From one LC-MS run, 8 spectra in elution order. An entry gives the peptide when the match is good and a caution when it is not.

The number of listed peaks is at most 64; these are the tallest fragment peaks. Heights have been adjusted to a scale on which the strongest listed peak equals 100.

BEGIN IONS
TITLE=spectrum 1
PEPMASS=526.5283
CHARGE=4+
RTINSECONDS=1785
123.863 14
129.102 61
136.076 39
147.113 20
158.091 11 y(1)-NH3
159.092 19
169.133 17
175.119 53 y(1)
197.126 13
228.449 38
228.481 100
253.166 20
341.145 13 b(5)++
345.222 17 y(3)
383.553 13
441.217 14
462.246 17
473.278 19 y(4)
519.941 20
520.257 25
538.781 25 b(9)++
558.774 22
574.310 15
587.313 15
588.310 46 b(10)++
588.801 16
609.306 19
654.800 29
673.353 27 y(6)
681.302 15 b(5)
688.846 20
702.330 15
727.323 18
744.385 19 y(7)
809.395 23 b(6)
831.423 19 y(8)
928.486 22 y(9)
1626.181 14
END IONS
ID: REEEHKPVAVPSAEAQGLR [99%]
Chemical formula: C89H147N29O30 | Residues the ladder does not order: R1-H5, P7-A9, E14-A15, G17-L18

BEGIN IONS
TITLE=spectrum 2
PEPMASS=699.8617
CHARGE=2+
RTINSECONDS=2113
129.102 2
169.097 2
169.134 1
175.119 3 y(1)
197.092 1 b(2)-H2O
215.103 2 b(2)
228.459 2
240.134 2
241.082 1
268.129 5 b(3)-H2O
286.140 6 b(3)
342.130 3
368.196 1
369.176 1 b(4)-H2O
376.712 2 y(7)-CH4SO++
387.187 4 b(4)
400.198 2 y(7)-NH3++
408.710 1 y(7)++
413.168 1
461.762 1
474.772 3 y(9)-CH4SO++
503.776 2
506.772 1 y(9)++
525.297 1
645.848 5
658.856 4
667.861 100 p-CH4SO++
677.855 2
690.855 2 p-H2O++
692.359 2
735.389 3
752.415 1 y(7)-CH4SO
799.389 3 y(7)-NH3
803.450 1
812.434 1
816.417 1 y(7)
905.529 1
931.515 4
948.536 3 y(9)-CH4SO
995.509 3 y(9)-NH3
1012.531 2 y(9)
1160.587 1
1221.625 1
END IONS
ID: [Acetyl]-ATATPVPPRM[Oxidation]GSR [90%]
Chemical formula: C58H99N19O19S | Residues the ladder does not order: A1-T2, P5-V6, P7-S12

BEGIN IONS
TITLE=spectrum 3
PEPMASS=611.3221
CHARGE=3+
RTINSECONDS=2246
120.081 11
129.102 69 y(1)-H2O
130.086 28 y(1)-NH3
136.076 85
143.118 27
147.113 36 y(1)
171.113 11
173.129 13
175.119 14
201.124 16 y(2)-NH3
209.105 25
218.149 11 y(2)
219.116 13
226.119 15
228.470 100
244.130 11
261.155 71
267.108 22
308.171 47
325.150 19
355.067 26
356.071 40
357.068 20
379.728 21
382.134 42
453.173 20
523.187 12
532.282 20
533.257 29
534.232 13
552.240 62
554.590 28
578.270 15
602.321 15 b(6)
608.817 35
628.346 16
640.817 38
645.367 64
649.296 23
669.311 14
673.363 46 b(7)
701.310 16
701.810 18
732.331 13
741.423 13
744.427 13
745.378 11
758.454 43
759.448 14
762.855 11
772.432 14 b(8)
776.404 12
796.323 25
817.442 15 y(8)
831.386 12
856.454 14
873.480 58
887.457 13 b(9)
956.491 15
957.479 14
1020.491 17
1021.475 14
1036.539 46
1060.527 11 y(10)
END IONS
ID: TRSIGSAVDQGNESIVAK [90%]
Chemical formula: C75H130N24O29 | Residues the ladder does not order: T1-S6, G11-V16
Further peaks fit a co-eluting peptide: VAHEDPM[Oxidation]YDIIRDNK, 3+, precursor 611.29. Ions: b(2) at 171.113; y(2) at 261.155; b(3) at 308.171; y(4) at 532.282; b(5) at 552.240; y(5) at 645.367; b(6) at 649.296; y(6) at 758.454; b(7) at 796.323; y(7) at 873.480; y(8) at 1036.539

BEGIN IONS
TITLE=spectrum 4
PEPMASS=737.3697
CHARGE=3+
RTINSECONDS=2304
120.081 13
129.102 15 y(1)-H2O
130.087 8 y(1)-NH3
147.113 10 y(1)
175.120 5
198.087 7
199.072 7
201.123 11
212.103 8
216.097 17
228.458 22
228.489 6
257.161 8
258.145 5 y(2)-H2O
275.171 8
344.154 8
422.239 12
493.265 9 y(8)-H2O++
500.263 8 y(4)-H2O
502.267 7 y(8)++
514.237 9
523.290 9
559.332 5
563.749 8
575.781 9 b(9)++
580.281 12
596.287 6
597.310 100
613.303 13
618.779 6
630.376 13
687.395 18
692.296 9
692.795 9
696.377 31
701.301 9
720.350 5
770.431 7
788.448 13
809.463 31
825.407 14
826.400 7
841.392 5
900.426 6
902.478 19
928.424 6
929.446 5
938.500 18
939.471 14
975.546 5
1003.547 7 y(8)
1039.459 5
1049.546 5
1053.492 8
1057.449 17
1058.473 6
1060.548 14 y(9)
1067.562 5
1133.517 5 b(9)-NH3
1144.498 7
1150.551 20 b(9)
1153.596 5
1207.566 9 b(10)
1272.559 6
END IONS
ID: [Gln->pyro-Glu]-QIEEQHHHKGRLSEEIEK [60%]; or none of these [40%]

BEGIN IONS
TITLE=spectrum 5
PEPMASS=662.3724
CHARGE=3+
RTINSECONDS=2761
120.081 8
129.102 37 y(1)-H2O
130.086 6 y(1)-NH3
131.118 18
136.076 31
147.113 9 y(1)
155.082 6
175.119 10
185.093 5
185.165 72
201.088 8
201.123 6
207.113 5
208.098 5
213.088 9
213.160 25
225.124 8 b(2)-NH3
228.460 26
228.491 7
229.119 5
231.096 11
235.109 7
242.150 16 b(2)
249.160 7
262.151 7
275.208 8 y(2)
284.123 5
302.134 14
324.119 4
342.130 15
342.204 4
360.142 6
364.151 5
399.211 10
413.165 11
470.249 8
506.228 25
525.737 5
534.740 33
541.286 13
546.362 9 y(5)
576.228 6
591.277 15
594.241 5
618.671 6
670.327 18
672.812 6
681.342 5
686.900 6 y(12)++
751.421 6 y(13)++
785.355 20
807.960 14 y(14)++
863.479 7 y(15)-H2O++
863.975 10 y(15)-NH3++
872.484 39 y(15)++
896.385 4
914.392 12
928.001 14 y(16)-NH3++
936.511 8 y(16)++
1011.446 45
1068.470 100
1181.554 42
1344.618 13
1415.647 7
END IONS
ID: LQELENRLSLQDGTLKK [99%]
Chemical formula: C85H149N25O29 | Residues the ladder does not order: N6-D12, G13-L15
Further peaks fit a co-eluting peptide: IVETEAYLGPEDEAAHSR, 3+, precursor 662.99. Ions: y(1) at 175.119; b(2) at 213.160; y(2) at 262.151; b(3) at 342.204; y(3) at 399.211; y(4) at 470.249; y(5) at 541.286; y(6) at 670.327; y(7) at 785.355; y(8) at 914.392; y(9) at 1011.446; y(10) at 1068.470; y(11) at 1181.554; y(12) at 1344.618

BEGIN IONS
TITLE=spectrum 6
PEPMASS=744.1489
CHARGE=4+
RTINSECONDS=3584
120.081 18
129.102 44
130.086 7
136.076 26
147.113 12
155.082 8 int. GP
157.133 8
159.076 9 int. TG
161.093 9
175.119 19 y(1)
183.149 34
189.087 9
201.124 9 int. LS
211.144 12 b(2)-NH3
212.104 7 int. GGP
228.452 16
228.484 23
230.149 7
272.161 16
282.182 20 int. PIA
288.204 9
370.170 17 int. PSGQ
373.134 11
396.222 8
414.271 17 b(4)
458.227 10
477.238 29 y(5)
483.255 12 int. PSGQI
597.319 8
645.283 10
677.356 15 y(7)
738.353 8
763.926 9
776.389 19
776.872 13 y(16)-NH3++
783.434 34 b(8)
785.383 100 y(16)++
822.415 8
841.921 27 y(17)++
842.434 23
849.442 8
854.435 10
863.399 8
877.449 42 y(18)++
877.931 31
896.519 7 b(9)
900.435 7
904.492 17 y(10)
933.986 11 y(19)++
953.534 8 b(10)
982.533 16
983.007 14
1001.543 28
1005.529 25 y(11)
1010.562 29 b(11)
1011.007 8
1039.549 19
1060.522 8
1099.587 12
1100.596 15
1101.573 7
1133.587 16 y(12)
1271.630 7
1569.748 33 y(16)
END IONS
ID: KVSVPSGQIGGPIALPSDHQTGGLSIGASSR [99%]
Chemical formula: C127H213N39O43 | Residues the ladder does not order: K1-V4, P5-Q8, P16-H19, G22-L24, S25-I26, G27-S30

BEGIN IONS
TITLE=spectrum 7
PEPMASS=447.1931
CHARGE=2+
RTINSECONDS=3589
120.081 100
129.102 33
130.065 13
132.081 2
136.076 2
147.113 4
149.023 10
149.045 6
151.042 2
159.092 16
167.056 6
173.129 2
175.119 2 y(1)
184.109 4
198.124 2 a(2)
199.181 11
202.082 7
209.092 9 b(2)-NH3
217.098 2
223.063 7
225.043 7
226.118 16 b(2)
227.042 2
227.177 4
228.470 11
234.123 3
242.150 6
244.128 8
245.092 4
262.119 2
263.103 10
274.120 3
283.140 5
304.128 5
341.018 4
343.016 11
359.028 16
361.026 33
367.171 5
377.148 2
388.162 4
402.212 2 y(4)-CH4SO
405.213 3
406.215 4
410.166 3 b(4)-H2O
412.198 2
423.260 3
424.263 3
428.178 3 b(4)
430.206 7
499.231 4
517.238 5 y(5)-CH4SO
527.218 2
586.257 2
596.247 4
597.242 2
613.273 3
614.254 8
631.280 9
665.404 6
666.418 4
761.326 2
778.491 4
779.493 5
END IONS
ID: QPSDM[Oxidation]GSR [90%]
Chemical formula: C33H56N12O15S | Residues the ladder does not order: Q1-P2, S3-D4, M5-S7

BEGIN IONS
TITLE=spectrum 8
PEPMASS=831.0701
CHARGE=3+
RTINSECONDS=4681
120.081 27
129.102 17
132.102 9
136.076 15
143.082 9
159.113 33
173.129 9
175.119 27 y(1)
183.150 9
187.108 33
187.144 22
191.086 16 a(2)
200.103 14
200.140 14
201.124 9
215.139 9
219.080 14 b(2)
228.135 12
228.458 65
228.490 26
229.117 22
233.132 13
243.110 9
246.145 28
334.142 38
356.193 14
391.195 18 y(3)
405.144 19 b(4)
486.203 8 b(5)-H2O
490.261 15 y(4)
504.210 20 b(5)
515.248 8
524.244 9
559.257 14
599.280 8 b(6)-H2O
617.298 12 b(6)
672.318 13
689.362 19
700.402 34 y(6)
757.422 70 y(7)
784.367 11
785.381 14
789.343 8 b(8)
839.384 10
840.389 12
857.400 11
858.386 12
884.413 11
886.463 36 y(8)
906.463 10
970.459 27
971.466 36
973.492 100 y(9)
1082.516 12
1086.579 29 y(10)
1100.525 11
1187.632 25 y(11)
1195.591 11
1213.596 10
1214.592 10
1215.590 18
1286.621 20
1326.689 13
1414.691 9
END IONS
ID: SMADVLGDGGNSSLTISEGPIVSER [99%]
Chemical formula: C102H171N29O41S | Residues the ladder does not order: S1-M2, A3-D4, G7-D8, G9-L14, P20-I21, S23-E24

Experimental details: The sample is from Homo sapiens. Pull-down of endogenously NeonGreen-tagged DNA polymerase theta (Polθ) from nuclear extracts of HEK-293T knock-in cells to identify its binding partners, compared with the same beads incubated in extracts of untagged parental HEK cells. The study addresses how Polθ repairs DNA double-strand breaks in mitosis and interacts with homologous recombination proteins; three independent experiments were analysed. Recorded for this sample: strain: HEK-293T; material: nuclear extract; extract: mNeonGreen-Trap immunoprecipitation. Digested with trypsin. Run on Orbitrap Exploris 480, fragmented with HCD.